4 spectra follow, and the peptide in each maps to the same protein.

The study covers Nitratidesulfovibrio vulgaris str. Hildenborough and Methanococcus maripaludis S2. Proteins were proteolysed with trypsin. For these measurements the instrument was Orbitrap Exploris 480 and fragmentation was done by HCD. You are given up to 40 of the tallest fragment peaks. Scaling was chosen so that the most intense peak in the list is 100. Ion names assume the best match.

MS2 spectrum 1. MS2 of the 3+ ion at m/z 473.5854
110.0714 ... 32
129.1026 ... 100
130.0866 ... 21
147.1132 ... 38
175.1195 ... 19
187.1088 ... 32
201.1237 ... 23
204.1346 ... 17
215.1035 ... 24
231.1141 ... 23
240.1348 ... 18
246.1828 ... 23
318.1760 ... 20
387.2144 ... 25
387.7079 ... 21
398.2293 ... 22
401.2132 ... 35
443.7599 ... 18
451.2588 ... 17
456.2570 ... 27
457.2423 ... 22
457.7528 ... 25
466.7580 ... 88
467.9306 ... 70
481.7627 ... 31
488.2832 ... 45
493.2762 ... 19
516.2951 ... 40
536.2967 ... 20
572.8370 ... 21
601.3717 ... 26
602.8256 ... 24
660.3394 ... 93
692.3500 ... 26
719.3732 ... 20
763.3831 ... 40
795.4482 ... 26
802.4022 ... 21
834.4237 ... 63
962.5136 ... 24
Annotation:
- 129.1026: y1-H2O
- 660.3394: y12(2+)
- 834.4237: y8
- 763.3831: y7
- 147.1132: y1
- 187.1088: a2
- 481.7627: y9(2+)
- 692.3500: y6
- 602.8256: y11(2+)
- 215.1035: b2
- 962.5136: y9
- 246.1828: y2
- 130.0866: y1-NH3
Likeliest peptide: VDLEKAASTEEVK
Assignment confidence: very high, 99%
Next best: none
Likely co-fragmented peptide: QFIVHGHIAVNGK/3 at m/z 473.93, with y2 204.1346, y3 318.1760, y5 488.2832, y6 601.3717, y8 795.4482

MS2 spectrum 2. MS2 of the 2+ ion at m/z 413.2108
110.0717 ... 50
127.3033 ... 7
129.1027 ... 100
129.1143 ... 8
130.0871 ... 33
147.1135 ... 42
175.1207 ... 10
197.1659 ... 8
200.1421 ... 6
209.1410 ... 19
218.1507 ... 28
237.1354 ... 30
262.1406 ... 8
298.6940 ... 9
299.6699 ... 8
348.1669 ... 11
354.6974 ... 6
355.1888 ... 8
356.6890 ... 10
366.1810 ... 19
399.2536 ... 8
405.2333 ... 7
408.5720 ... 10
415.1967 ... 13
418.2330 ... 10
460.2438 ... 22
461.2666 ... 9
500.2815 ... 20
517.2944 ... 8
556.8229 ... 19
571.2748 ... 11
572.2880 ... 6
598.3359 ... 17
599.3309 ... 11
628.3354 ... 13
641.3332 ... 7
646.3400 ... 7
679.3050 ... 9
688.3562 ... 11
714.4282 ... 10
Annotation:
- 129.1027: y1-H2O
- 110.0717: imm H
- 147.1135: y1
- 130.0871: y1-NH3
- 237.1354: b2
- 460.2438: y4
- 209.1410: a2
- 366.1810: b3
- 348.1669: b3-H2O
- 571.2748: y5-H2O
- 688.3562: y6
- 679.3050: b6
- 262.1406: y2
Likeliest peptide: HVEPTDK
Assignment confidence: very high, 99%
Next best: none

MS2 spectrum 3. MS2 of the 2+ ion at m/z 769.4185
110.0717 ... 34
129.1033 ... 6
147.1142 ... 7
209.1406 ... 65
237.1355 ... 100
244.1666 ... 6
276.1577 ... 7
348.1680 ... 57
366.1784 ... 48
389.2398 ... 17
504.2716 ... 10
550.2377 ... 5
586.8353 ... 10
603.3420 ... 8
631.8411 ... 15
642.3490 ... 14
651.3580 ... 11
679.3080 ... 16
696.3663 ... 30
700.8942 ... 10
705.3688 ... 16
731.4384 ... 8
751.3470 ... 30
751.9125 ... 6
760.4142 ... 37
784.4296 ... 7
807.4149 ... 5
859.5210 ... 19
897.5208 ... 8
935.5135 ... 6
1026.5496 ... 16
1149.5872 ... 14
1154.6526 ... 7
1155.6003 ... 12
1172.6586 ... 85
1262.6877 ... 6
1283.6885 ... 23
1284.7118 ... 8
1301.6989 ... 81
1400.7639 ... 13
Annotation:
- 237.1355: b2
- 1172.6586: y10
- 1301.6989: y11
- 209.1406: a2
- 348.1680: b3-H2O
- 366.1784: b3
- 760.4142: p-H2O(2+)
- 110.0717: imm H
- 696.3663: b12(2+)
- 1283.6885: y11-H2O
- 859.5210: y7
- 389.2398: y3
- 679.3080: b6
- 631.8411: b11(2+)
- 642.3490: y11-H2O(2+)
- 1149.5872: b10
- 1400.7639: y12
- 651.3580: y11(2+)
- 586.8353: y10(2+)
- 700.8942: y12(2+)
- 504.2716: y4
- 731.4384: y6
- 603.3420: y5
- 147.1142: y1
- 276.1577: y2
- 1154.6526: y10-H2O
- 1262.6877: b11
- 935.5135: b8
- 129.1033: y1-H2O
- 807.4149: b7
Likeliest peptide: HVEPTDKKVDLEK
Assignment confidence: very high, 99%
Next best: none

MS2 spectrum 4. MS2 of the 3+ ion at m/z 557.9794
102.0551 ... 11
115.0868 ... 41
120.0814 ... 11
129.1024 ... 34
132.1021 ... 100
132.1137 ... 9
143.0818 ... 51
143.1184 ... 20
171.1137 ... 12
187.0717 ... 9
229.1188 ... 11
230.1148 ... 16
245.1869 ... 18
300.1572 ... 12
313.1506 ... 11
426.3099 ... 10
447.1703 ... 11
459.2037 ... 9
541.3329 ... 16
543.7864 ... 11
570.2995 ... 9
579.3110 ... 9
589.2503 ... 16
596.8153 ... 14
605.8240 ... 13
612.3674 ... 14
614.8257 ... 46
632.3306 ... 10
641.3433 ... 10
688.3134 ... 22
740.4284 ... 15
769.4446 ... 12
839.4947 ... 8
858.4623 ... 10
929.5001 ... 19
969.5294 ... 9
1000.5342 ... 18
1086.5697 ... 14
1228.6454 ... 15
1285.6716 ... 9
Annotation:
- 132.1021: y1
- 143.0818: b2
- 614.8257: b12(2+)
- 115.0868: a2
- 688.3134: b7
- 143.1184: GL-CO internal
- 929.5001: b9
- 1000.5342: b10
- 245.1869: y2
- 589.2503: b6
- 230.1148: b3
- 1228.6454: b12
- 605.8240: b12-H2O(2+)
- 300.1572: ALD internal
- 171.1137: GL internal
- 102.0551: imm E
- 313.1506: b4-H2O
- 229.1188: EV internal
- 447.1703: STEE internal
- 641.3433: b13-H2O(2+)
- 426.3099: KLAL internal
- 187.0717: DA internal
Likeliest peptide: AASTEEVKLALDAAGLL
Assignment confidence: very high, 99%
Next best: none

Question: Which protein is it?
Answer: Large ribosomal subunit protein eL14 (rpl14e, Q6LZK2, Methanococcus maripaludis).

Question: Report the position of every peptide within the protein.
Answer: HVEPTDK (48-54), HVEPTDKKVDLEK (48-60), VDLEKAASTEEVK (56-68), AASTEEVKLALDAAGLL (61-77).

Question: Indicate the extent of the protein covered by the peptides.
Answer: 39%, that is 30 of 77 residues.